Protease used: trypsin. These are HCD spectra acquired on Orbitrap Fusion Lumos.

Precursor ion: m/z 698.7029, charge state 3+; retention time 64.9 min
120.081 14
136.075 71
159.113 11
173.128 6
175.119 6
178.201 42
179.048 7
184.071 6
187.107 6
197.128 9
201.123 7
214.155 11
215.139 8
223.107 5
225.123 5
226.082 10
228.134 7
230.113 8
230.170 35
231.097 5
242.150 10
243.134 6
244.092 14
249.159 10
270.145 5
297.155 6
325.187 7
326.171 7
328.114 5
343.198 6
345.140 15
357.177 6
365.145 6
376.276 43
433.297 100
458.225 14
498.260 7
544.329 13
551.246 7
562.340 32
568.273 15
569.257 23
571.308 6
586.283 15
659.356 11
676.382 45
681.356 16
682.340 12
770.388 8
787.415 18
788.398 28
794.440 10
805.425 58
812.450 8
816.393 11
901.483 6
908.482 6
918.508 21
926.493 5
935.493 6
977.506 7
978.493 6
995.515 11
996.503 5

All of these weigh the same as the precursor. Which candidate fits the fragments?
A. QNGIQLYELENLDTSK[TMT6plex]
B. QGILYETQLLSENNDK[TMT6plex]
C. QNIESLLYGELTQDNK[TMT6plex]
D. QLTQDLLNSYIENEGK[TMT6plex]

Which one? D, QLTQDLLNSYIENEGK[TMT6plex]. Count of matched b and y ions: 2 for A, 2 for B, 3 for C and 11 for D.

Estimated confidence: confident
Peaks accounted for: 376.276 = y(1); 433.297 = y(2); 562.340 = y(3); 676.382 = y(4); 805.425 = y(5); 918.508 = y(6); 242.150 = b(2); 343.198 = b(3); 586.283 = b(5); 812.450 = b(7); 926.493 = b(8); 544.329 = y(3)-H2O; 659.356 = y(4)-NH3; 787.415 = y(5)-H2O; 788.398 = y(5)-NH3; 901.483 = y(6)-NH3; 225.123 = b(2)-NH3; 325.187 = b(3)-H2O; 326.171 = b(3)-NH3; 568.273 = b(5)-H2O; 569.257 = b(5)-NH3; 681.356 = b(6)-H2O; 682.340 = b(6)-NH3; 794.440 = b(7)-H2O; 908.482 = b(8)-H2O; 995.515 = b(9)-H2O; 996.503 = b(9)-NH3; 214.155 = a(2); 197.128 = internal LT-H2O; 215.139 = internal LT; 228.134 = internal LN; 230.113 = internal TQ; 243.134 = internal IE; 244.092 = internal QD; 345.140 = internal TQD; 357.177 = internal QDL; 365.145 = internal NSY; 458.225 = internal LTQD; 136.075 = immonium Y; 230.170 = cleaved tag